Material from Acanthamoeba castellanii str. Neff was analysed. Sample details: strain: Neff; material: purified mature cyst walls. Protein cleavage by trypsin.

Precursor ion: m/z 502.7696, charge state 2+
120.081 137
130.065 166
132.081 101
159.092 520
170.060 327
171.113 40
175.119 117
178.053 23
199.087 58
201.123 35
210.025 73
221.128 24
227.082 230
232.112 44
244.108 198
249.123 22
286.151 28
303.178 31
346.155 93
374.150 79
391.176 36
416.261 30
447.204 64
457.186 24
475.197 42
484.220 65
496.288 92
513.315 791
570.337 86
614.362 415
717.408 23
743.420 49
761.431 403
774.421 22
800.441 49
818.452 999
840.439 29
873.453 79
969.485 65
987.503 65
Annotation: 175.119 -> y1+, 303.178 -> y2+, 416.261 -> y3+, 513.315 -> y4+, 614.362 -> y5+, 761.431 -> y6+, 818.452 -> y7+, 244.108 -> b2+, 391.176 -> b3+, 286.151 -> y2-NH3+, 496.288 -> y4-NH3+, 743.420 -> y6-H2O+, 800.441 -> y7-H2O+, 221.128 -> internal FT-CO, 249.123 -> internal FT, 120.081 -> Imm-F, 159.092 -> Imm-W
Best hit: WGFTPLQR, 0.99
Error: +0.7 ppm
Bond coverage: 7 of 7
Source protein: Ribosomal protein L10, putative (ACA1_061530, L8GXX4)
Taxon: Acanthamoeba castellanii